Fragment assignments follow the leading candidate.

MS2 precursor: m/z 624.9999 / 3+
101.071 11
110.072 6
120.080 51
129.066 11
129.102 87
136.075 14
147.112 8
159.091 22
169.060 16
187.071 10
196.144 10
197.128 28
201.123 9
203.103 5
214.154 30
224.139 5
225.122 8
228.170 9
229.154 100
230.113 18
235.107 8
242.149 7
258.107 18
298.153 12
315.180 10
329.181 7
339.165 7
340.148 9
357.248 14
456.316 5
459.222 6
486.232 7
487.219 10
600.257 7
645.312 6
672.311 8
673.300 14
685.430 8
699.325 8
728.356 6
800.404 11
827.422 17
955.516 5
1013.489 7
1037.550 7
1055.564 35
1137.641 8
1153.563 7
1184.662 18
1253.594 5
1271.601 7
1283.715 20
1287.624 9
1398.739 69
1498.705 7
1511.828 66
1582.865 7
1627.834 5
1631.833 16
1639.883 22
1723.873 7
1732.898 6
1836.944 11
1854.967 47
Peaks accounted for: 229.154: y2+ +PL; 357.248: y3+ +K; 456.316: y4+ +V; 1055.564: y10+; 1631.833: y14+; 242.149: b2+ +QI; 645.312: b11++; 1037.550: y10-H2O+; 224.139: b2-H2O+; 225.122: b2-NH3+; 339.165: b3-H2O+; 340.148: b3-NH3+; 486.232: b4-H2O+; 487.219: b4-NH3+; 672.311: b5-H2O+; 673.300: b5-NH3+; 800.404: b6-H2O+; 1271.601: b11-H2O+; 1723.873: b15-H2O+; 101.071: a1+; 214.154: a2+; 329.181: a3+; 228.170: int VK; 230.113: int TQ; 315.180: int WK; 600.257: int PDSATQ; 120.080: F immonium; 159.091: W immonium
Candidates, best first: {"QIDFWKPDSATQVKPL": 0.90}
Elemental formula: C87H133N21O25 | Precursor error: -0.1 ppm | Explained intensity: 43% | Bonds covered: 6 of 15 | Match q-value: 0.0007

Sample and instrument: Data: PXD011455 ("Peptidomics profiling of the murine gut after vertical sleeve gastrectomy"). The sample analysed here came from Mus musculus. Sample details: extract: 80% acetonitrile supernatant, HLB solid phase extraction, reduced and alkylated peptides. These peptides were analyzed without prior protease digestion. Which instrument? Q Exactive.